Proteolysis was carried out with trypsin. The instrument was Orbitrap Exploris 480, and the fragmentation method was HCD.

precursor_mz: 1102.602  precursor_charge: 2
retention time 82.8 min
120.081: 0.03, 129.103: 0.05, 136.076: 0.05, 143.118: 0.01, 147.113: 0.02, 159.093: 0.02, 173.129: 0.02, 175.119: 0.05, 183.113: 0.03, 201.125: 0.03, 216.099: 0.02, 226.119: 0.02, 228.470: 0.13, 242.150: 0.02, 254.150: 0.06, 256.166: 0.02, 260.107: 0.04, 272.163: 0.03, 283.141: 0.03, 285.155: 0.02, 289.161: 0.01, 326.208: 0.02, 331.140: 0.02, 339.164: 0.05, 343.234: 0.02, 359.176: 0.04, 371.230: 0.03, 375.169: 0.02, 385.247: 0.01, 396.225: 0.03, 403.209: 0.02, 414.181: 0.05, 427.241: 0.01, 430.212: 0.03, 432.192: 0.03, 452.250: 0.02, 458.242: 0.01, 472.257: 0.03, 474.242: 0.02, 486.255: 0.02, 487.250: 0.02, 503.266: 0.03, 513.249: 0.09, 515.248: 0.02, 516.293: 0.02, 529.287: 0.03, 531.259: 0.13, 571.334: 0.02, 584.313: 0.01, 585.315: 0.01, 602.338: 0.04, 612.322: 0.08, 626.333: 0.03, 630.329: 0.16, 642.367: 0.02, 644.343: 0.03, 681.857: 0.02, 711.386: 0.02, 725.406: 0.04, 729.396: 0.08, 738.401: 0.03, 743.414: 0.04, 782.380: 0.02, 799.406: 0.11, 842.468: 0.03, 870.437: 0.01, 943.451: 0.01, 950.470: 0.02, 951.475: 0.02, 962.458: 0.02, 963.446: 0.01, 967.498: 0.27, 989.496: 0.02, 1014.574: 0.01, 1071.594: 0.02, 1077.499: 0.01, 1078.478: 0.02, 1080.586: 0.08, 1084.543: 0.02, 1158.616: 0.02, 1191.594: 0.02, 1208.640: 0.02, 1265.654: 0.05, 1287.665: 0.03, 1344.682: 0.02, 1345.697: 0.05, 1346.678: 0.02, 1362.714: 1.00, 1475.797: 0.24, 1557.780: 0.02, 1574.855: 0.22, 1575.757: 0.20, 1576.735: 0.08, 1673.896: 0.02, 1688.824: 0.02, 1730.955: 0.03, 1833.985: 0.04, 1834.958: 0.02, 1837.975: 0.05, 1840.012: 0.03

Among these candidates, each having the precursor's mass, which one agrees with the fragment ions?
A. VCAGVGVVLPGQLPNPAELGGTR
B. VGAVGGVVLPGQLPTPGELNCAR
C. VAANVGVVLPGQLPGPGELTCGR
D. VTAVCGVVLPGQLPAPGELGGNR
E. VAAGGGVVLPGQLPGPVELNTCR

Result: D, VTAVCGVVLPGQLPAPGELGGNR.

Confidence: 90%
Interpreted peaks:
173.129  a2+
175.119  y1+
183.113  b2-H2O+
201.125  b2+
226.119  int APG
242.150  int QL
254.150  b3-H2O+
256.166  int GVV
260.107  int VCG
272.163  b3+
283.141  int PGQ
289.161  y2+
343.234  a4+
359.176  int VCGV
371.230  b4+
375.169  int TAVC
396.225  int LPGQ
403.209  y4+
474.242  b5+
503.266  a6+
513.249  b6-H2O+
516.293  y5+
531.259  b6+
602.338  a7+
612.322  b7-H2O+
630.329  b7+
681.857  y14++
711.386  b8-H2O+
729.396  b8+
738.401  y15++
782.380  y8-NH3+
799.406  y8+
842.468  b9+
870.437  y9+
950.470  y10-NH3+
951.475  y10-NH3+ isotope
967.498  y10+
1080.586  y11+
1191.594  y12-NH3+
1208.640  y12+
1265.654  y13+
1344.682  y14-H2O+
1345.697  y14-NH3+
1362.714  y14+
1475.797  y15+
1574.855  y16+
1730.955  y18+
1833.985  y19+